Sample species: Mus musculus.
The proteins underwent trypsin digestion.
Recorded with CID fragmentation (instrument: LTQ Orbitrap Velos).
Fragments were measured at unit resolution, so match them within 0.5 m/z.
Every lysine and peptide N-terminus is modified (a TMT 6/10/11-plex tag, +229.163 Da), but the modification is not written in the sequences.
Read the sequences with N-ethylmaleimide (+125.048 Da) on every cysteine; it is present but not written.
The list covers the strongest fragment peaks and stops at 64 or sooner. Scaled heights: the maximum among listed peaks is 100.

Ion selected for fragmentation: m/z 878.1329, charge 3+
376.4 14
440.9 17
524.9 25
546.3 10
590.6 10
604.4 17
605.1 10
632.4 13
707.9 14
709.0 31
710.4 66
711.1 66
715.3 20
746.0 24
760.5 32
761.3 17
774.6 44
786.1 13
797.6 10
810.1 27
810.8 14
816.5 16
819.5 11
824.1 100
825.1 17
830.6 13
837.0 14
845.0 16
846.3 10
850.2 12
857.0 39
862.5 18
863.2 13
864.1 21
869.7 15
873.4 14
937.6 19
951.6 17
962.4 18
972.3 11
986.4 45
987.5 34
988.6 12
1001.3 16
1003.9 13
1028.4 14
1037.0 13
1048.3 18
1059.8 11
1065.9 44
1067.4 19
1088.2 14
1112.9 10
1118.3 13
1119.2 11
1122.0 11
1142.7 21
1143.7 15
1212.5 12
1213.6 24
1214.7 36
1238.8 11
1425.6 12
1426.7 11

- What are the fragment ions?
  {"b4++": 376.4, "b5++": 440.9, "b7++": 604.4, "y5": 632.4, "b9++": 710.4, "b10++": 746.0, "y6": 760.5, "y6 13C": 761.3, "b11++": 774.6, "b12++": 824.1, "b5-H2O": 862.5, "y7": 873.4, "a6": 951.6, "b6-NH3": 962.4, "y8": 986.4, "y8 13C": 987.5, "b15++": 1001.3, "y18++": 1059.8, "b16++": 1065.9, "b17++": 1122.0, "y10": 1142.7, "y10 13C": 1143.7, "y11": 1213.6, "y13": 1425.6, "y13 13C": 1426.7}

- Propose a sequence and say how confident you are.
  - REHVEVCPDAGVIIQELSQR: high

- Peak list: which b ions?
  b4, b5, b7, b9, b10, b11, b12, b15, b16 and b17.

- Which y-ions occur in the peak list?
  y5, y6, y7, y8, y10, y11, y13 and y18.